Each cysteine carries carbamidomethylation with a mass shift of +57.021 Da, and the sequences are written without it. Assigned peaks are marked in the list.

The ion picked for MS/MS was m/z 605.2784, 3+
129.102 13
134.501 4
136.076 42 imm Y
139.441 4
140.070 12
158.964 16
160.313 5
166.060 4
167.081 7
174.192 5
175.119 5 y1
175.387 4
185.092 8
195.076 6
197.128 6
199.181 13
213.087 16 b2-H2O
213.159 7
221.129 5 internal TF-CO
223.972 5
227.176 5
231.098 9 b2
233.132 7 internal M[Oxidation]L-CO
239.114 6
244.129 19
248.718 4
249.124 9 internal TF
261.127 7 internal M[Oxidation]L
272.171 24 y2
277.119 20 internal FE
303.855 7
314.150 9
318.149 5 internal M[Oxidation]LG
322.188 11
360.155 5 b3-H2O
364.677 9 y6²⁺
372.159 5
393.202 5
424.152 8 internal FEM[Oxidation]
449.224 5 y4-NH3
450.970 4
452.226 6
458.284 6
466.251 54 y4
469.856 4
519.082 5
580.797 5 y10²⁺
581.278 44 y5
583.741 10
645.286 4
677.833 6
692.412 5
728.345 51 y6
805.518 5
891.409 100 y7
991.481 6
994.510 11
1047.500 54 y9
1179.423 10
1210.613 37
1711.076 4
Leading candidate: ETFEM[Oxidation]LGVYFDGHPR, confident
Formula: C82H116N20O25S | Calculated monoisotopic mass: 1812.8141 Da | Error: -0.4 ppm | Backbone bonds with an ion: 9 of 14 | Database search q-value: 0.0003 | Observed mass: 1812.813 Da | Order taken from the database: E1-T2, F3-M5, G7-V8, G12-H13

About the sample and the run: Taxon: Nitrososphaera viennensis EN76. The study characterises the membrane protein complexes of the ammonia-oxidizing archaeon Nitrososphaera viennensis to determine the subunit composition of the ammonia monooxygenase (AMO) complex. Membrane proteins from bioreactor-grown cells were separated by blue native PAGE, and gel bands were analysed by proteomics. The main AMO band was further resolved by SDS-Tricine-PAGE, and an AmoC band was digested with trypsin, chymotrypsin or GluC to distinguish AmoC homologs. Conditions of this sample: strain: EN76; material: membrane fraction; medium: freshwater medium with ammonium chloride and pyruvate; setting: continuous bioreactor culture; extract: n-dodecyl-beta-D-maltoside solubilised membrane proteins, gel bands. The digestion used trypsin. Acquisition instrument: Q Exactive HF. Charge deconvolution was applied to those fragments whose charge was readable.